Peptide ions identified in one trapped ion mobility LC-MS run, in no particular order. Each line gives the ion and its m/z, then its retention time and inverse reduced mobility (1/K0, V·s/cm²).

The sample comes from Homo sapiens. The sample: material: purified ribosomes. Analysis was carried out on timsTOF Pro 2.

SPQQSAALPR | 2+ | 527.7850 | 22.3 min | 0.860
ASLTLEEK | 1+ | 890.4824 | 41.2 min | 1.106
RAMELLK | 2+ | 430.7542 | 26.7 min | 0.821
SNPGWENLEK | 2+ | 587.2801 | 42.2 min | 0.879
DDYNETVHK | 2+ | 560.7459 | 11.6 min | 0.855
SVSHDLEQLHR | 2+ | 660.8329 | 24.8 min | 0.956
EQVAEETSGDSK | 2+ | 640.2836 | 10.5 min | 0.869
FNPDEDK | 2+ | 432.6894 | 13.6 min | 0.754
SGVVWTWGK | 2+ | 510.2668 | 66.9 min | 0.790
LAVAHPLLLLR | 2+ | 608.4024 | 75.4 min | 0.984
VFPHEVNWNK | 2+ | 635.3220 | 43.0 min | 0.937
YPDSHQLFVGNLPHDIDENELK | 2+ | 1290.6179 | 75.2 min | 1.298
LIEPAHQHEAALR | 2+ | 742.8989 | 22.6 min | 1.034
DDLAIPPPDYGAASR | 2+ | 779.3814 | 65.2 min | 1.015
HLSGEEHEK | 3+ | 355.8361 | 3.6 min | 0.678
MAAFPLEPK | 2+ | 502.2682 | 64.3 min | 0.823
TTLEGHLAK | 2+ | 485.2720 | 17.5 min | 0.842
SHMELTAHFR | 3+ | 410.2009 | 30.5 min | 0.733
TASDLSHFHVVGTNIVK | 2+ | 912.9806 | 58.6 min | 1.130
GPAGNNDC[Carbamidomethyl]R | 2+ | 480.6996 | 6.6 min | 0.779
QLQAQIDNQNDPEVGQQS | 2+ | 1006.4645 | 47.3 min | 1.129
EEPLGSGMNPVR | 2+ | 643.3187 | 46.8 min | 0.927
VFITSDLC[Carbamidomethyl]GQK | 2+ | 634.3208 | 56.0 min | 0.938
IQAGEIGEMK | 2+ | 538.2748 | 37.8 min | 0.861
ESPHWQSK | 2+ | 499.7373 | 11.2 min | 0.819
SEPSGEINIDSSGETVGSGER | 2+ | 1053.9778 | 47.6 min | 1.145
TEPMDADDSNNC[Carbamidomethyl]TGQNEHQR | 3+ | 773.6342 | 14.7 min | 0.869
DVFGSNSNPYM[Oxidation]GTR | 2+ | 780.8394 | 46.1 min | 0.997
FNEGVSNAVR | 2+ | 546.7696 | 28.8 min | 0.863
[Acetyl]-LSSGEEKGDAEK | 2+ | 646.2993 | 32.1 min | 0.940
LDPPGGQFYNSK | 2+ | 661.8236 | 48.4 min | 0.939
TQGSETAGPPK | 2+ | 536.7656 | 10.4 min | 0.841